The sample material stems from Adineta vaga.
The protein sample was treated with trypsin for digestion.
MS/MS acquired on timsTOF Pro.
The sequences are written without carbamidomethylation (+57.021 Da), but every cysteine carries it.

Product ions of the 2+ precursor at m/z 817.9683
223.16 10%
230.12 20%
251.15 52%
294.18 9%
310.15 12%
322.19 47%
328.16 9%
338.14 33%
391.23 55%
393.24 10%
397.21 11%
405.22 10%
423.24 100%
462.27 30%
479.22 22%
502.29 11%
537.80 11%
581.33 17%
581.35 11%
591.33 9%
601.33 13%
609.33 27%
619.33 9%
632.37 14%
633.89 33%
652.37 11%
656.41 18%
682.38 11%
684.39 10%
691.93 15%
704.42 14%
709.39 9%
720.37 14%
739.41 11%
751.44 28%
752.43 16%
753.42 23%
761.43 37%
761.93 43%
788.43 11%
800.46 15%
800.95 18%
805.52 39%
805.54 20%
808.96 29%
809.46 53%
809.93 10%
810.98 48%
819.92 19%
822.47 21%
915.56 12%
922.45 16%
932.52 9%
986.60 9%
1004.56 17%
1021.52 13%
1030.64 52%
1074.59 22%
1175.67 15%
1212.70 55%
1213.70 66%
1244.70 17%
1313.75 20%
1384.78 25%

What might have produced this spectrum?
#1 LHATPEAVLAAVAPFK: 99%

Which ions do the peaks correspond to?
a2 at 223.16, b2 at 251.15, y2 at 294.18, b3 at 322.19, y3 at 391.23, int. PEAV at 397.21, b4-H2O at 405.22, b4 at 423.24, y4 at 462.27, b10^2+ at 502.29, b11^2+ at 537.80, int. PEAVLA at 581.33, y6 at 632.37, y14-NH3^2+ at 684.39, b7 at 720.37, y15-H2O^2+ at 752.43, y15^2+ at 761.43, y15^2+ isotope at 761.93, precursor-H2O^2+ at 808.96, precursor-NH3^2+ at 809.46, y9 at 915.56, b9 at 932.52, y10 at 986.60, b11 at 1074.59, y12 at 1212.70, y12 isotope at 1213.70, b13 at 1244.70, y13 at 1313.75, y14 at 1384.78

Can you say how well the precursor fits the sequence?
Theory gives m/z 817.9669; the error is then +1.8 ppm.